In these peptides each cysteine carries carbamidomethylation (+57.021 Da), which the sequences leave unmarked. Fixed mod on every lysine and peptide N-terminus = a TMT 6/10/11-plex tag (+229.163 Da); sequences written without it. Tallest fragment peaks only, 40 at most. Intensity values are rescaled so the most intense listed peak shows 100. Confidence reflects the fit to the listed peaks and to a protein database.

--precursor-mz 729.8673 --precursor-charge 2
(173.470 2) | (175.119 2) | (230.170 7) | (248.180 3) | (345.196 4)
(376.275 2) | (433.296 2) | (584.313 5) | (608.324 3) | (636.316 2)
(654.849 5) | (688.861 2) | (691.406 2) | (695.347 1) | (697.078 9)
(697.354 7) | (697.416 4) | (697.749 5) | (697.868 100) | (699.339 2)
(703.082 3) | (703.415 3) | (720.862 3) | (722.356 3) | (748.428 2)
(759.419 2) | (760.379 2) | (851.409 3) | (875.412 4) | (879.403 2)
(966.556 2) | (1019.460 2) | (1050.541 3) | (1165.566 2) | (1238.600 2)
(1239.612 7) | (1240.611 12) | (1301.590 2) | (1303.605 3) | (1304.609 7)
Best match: DSGFGGEM(ox)GK (very likely, 90%)
Modifications: oxidation on M8
Chemical formula: C56[13C]8H101N13[15N]2O21S
Theoretical neutral mass: 1457.7226 Da
Bond coverage: 5 of 9
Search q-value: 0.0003
Protein match: aldehyde dehydrogenase (NAD(+)) (CTHT_0001500, G0RZ29)
Organism: Chaetomium thermophilum
Measured neutral mass: 1457.720 Da
Order taken from the database: S2-F4, G5-E7
Explained peaks:
697.868 p-CH4SO²⁺
230.170 whole tag
345.196 b1
851.409 a7
608.324 a4
1050.541 y9-CH4SO
720.862 p-H2O²⁺
1019.460 b9-CH4SO
376.275 y1
879.403 b7
636.316 b4
433.296 y2
759.419 y6-CH4SO

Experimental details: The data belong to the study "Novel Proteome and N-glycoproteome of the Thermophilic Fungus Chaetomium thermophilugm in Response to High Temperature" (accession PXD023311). Species sampled: Thermochaetoides thermophila. Proteins were subjected to digestion with trypsin. The peptide ions were fragmented by HCD; the mass spectrometer was Q Exactive Plus.